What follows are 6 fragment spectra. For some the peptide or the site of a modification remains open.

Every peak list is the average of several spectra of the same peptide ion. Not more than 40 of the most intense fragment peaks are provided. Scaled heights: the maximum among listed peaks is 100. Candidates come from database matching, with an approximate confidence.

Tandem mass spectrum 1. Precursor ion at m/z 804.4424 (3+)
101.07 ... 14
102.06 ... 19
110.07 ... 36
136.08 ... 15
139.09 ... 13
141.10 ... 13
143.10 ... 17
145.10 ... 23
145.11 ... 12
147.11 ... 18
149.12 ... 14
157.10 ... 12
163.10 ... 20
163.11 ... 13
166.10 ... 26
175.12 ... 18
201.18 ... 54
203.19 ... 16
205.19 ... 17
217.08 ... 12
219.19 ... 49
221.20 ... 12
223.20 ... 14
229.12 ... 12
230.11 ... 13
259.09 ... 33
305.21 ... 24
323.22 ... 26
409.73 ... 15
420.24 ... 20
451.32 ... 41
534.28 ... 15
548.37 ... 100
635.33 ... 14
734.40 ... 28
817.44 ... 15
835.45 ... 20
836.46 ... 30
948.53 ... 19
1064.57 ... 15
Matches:
- [+304.2054]-GGDTVTLN[+0.9840]ETDLTQIPK[+304.2054] (prob. 90%)
Labelled peaks:
101.07 ... 14 <Q immonium>
102.06 ... 19 <E immonium>
110.07 ... 36 <unknown>
136.08 ... 15 <unknown>
139.09 ... 13 <unknown>
141.10 ... 13 <unknown>
143.10 ... 17 <unknown>
145.10 ... 23 <unknown>
145.11 ... 12 <unknown>
147.11 ... 18 <unknown>
149.12 ... 14 <unknown>
157.10 ... 12 <unknown>
163.10 ... 20 <unknown>
163.11 ... 13 <unknown>
166.10 ... 26 <unknown>
175.12 ... 18 <unknown>
201.18 ... 54 <unknown>
203.19 ... 16 <unknown>
205.19 ... 17 <unknown>
217.08 ... 12 <unknown>
219.19 ... 49 <unknown>
221.20 ... 12 <unknown>
223.20 ... 14 <unknown>
229.12 ... 12 <unknown>
230.11 ... 13 <unknown>
259.09 ... 33 <unknown>
305.21 ... 24 <intact tag>
323.22 ... 26 <unknown>
409.73 ... 15 <unknown>
420.24 ... 20 <unknown>
451.32 ... 41 <y1>
534.28 ... 15 <b3>
548.37 ... 100 <y2>
635.33 ... 14 <b4>
734.40 ... 28 <b5>
817.44 ... 15 <b6-H2O>
835.45 ... 20 <b6>
836.46 ... 30 <unknown>
948.53 ... 19 <b7>
1064.57 ... 15 <unknown>

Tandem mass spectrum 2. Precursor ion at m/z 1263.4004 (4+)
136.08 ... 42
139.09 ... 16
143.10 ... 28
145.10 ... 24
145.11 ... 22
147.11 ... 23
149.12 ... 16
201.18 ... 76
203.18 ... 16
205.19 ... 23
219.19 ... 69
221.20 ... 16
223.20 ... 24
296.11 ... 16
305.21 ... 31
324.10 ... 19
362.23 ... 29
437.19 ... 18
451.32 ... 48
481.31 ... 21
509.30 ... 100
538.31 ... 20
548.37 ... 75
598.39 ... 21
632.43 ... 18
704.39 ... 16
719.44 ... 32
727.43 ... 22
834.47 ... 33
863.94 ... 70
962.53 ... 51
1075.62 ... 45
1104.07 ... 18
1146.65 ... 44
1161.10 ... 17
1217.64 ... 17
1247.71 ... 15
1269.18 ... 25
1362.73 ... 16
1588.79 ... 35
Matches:
- [+304.2054]-GFPIDQLATDSNYLEVC[+57.0215]YILLNGEK[+304.2054]PTQEQYDEFK[+304.2054] (prob. 90%)
Labelled peaks:
136.08 ... 42 <Y immonium>
139.09 ... 16 <unknown>
143.10 ... 28 <unknown>
145.10 ... 24 <unknown>
145.11 ... 22 <unknown>
147.11 ... 23 <unknown>
149.12 ... 16 <unknown>
201.18 ... 76 <unknown>
203.18 ... 16 <unknown>
205.19 ... 23 <unknown>
219.19 ... 69 <unknown>
221.20 ... 16 <unknown>
223.20 ... 24 <unknown>
296.11 ... 16 <int(C[+57.0215]Y-CO)>
305.21 ... 31 <intact tag>
324.10 ... 19 <int(C[+57.0215]Y)>
362.23 ... 29 <b1>
437.19 ... 18 <int(C[+57.0215]YI)>
451.32 ... 48 <y1>
481.31 ... 21 <a2>
509.30 ... 100 <b2>
538.31 ... 20 <unknown>
548.37 ... 75 <unknown>
598.39 ... 21 <y2>
632.43 ... 18 <unknown>
704.39 ... 16 <unknown>
719.44 ... 32 <b4>
727.43 ... 22 <y3>
834.47 ... 33 <b5>
863.94 ... 70 <unknown>
962.53 ... 51 <b6>
1075.62 ... 45 <b7>
1104.07 ... 18 <y13(2+)>
1146.65 ... 44 <b8>
1161.10 ... 17 <y14(2+)>
1217.64 ... 17 <y15(2+)>
1247.71 ... 15 <unknown>
1269.18 ... 25 <unknown>
1362.73 ... 16 <b10>
1588.79 ... 35 <y10>

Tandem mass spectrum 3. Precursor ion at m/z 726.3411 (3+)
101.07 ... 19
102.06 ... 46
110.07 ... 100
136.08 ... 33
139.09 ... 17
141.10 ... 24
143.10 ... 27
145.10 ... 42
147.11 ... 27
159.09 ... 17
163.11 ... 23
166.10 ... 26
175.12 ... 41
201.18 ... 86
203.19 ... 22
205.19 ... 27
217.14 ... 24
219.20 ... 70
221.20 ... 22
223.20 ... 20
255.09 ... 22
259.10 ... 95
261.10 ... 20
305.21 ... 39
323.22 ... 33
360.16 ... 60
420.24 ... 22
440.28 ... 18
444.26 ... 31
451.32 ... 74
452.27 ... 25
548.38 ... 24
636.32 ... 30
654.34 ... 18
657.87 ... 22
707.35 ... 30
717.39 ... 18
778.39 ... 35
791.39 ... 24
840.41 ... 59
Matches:
- [+304.2054]-FSN[+0.9840]GEPFDAEAAAENFR (prob. 90%)
Labelled peaks:
101.07 ... 19 <unknown>
102.06 ... 46 <E immonium>
110.07 ... 100 <unknown>
136.08 ... 33 <unknown>
139.09 ... 17 <unknown>
141.10 ... 24 <unknown>
143.10 ... 27 <unknown>
145.10 ... 42 <unknown>
147.11 ... 27 <unknown>
159.09 ... 17 <unknown>
163.11 ... 23 <unknown>
166.10 ... 26 <unknown>
175.12 ... 41 <y1>
201.18 ... 86 <unknown>
203.19 ... 22 <unknown>
205.19 ... 27 <unknown>
217.14 ... 24 <unknown>
219.20 ... 70 <unknown>
221.20 ... 22 <unknown>
223.20 ... 20 <unknown>
255.09 ... 22 <unknown>
259.10 ... 95 <unknown>
261.10 ... 20 <unknown>
305.21 ... 39 <intact tag>
323.22 ... 33 <unknown>
360.16 ... 60 <unknown>
420.24 ... 22 <unknown>
440.28 ... 18 <unknown>
444.26 ... 31 <unknown>
451.32 ... 74 <unknown>
452.27 ... 25 <unknown>
548.38 ... 24 <unknown>
636.32 ... 30 <y5>
654.34 ... 18 <b3>
657.87 ... 22 <unknown>
707.35 ... 30 <y6>
717.39 ... 18 <unknown>
778.39 ... 35 <y7>
791.39 ... 24 <unknown>
840.41 ... 59 <b5>

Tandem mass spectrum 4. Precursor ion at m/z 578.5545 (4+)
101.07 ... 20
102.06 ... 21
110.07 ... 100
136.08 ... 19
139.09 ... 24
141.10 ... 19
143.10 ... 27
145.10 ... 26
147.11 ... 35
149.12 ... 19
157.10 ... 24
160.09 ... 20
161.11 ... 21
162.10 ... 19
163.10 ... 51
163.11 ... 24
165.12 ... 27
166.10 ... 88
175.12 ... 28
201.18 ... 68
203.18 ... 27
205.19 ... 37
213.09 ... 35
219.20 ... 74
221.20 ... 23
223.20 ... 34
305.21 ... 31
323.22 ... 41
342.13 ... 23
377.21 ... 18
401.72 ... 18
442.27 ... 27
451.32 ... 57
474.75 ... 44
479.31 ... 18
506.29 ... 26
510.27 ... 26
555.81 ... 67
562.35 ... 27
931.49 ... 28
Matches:
- [+304.2054]-HYQSGAAMPDELQQK[+304.2054] (prob. 90%)
Labelled peaks:
101.07 ... 20 <Q immonium>
102.06 ... 21 <E immonium>
110.07 ... 100 <H immonium>
136.08 ... 19 <Y immonium>
139.09 ... 24 <unknown>
141.10 ... 19 <unknown>
143.10 ... 27 <unknown>
145.10 ... 26 <unknown>
147.11 ... 35 <unknown>
149.12 ... 19 <unknown>
157.10 ... 24 <unknown>
160.09 ... 20 <unknown>
161.11 ... 21 <unknown>
162.10 ... 19 <unknown>
163.10 ... 51 <unknown>
163.11 ... 24 <unknown>
165.12 ... 27 <unknown>
166.10 ... 88 <unknown>
175.12 ... 28 <unknown>
201.18 ... 68 <unknown>
203.18 ... 27 <unknown>
205.19 ... 37 <unknown>
213.09 ... 35 <unknown>
219.20 ... 74 <unknown>
221.20 ... 23 <unknown>
223.20 ... 34 <unknown>
305.21 ... 31 <intact tag>
323.22 ... 41 <unknown>
342.13 ... 23 <int(PDE)>
377.21 ... 18 <unknown>
401.72 ... 18 <b4-H2O(2+)>
442.27 ... 27 <b1>
451.32 ... 57 <y1>
474.75 ... 44 <b6(2+)>
479.31 ... 18 <unknown>
506.29 ... 26 <unknown>
510.27 ... 26 <b7(2+)>
555.81 ... 67 <unknown>
562.35 ... 27 <y2-NH3>
931.49 ... 28 <b6-NH3>

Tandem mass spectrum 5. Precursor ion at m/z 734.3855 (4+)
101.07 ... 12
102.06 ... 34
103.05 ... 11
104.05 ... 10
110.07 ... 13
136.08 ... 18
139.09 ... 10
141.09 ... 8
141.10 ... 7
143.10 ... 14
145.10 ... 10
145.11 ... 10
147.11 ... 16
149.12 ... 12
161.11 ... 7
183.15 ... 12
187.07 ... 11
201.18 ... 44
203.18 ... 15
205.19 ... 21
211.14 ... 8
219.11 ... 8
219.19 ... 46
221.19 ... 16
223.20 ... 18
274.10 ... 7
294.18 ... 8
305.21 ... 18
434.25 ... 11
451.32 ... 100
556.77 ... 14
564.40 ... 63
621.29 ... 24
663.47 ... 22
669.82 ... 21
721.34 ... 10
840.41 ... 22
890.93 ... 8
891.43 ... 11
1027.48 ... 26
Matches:
- [+304.2054]-EMFREDEPMPLTSGEFAVLK[+304.2054] (prob. 99%)
Labelled peaks:
101.07 ... 12 <unknown>
102.06 ... 34 <E immonium>
103.05 ... 11 <unknown>
104.05 ... 10 <M immonium>
110.07 ... 13 <unknown>
136.08 ... 18 <unknown>
139.09 ... 10 <unknown>
141.09 ... 8 <unknown>
141.10 ... 7 <unknown>
143.10 ... 14 <unknown>
145.10 ... 10 <unknown>
145.11 ... 10 <unknown>
147.11 ... 16 <unknown>
149.12 ... 12 <unknown>
161.11 ... 7 <unknown>
183.15 ... 12 <int(PL-CO)>
187.07 ... 11 <int(GE)>
201.18 ... 44 <unknown>
203.18 ... 15 <unknown>
205.19 ... 21 <unknown>
211.14 ... 8 <int(PL)>
219.11 ... 8 <int(FA)>
219.19 ... 46 <unknown>
221.19 ... 16 <unknown>
223.20 ... 18 <unknown>
274.10 ... 7 <int(SGE)>
294.18 ... 8 <unknown>
305.21 ... 18 <intact tag>
434.25 ... 11 <b1>
451.32 ... 100 <y1>
556.77 ... 14 <b6(2+)>
564.40 ... 63 <y2>
621.29 ... 24 <b7(2+)>
663.47 ... 22 <y3>
669.82 ... 21 <b8(2+)>
721.34 ... 10 <unknown>
840.41 ... 22 <b11(2+)>
890.93 ... 8 <b12(2+)>
891.43 ... 11 <b12(2+) 13C>
1027.48 ... 26 <b15(2+)>

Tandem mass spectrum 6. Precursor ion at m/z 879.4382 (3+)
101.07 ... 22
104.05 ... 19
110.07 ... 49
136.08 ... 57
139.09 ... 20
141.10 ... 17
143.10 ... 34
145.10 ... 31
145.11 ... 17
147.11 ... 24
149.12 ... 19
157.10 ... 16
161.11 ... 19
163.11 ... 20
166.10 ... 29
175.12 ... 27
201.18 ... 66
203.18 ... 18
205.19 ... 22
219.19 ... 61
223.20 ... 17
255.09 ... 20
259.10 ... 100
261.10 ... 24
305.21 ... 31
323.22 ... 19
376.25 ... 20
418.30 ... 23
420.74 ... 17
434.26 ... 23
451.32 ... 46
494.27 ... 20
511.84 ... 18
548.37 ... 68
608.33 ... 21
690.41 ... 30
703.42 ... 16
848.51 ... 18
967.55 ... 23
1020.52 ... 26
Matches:
- [+304.2054]-E[-18.0106]LTTVM[+15.9949]SNSFGFGGTN[+0.9840]ATLVMR (prob. 55%)
Labelled peaks:
101.07 ... 22 <unknown>
104.05 ... 19 <M immonium>
110.07 ... 49 <unknown>
136.08 ... 57 <unknown>
139.09 ... 20 <unknown>
141.10 ... 17 <unknown>
143.10 ... 34 <unknown>
145.10 ... 31 <unknown>
145.11 ... 17 <unknown>
147.11 ... 24 <unknown>
149.12 ... 19 <unknown>
157.10 ... 16 <unknown>
161.11 ... 19 <unknown>
163.11 ... 20 <unknown>
166.10 ... 29 <unknown>
175.12 ... 27 <y1>
201.18 ... 66 <unknown>
203.18 ... 18 <unknown>
205.19 ... 22 <unknown>
219.19 ... 61 <unknown>
223.20 ... 17 <unknown>
255.09 ... 20 <unknown>
259.10 ... 100 <unknown>
261.10 ... 24 <unknown>
305.21 ... 31 <intact tag>
323.22 ... 19 <unknown>
376.25 ... 20 <unknown>
418.30 ... 23 <unknown>
420.74 ... 17 <unknown>
434.26 ... 23 <unknown>
451.32 ... 46 <unknown>
494.27 ... 20 <unknown>
511.84 ... 18 <unknown>
548.37 ... 68 <unknown>
608.33 ... 21 <unknown>
690.41 ... 30 <y6>
703.42 ... 16 <unknown>
848.51 ... 18 <unknown>
967.55 ... 23 <unknown>
1020.52 ... 26 <y10>

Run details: Taxonomy: Escherichia coli. Peptides were fragmented with HCD.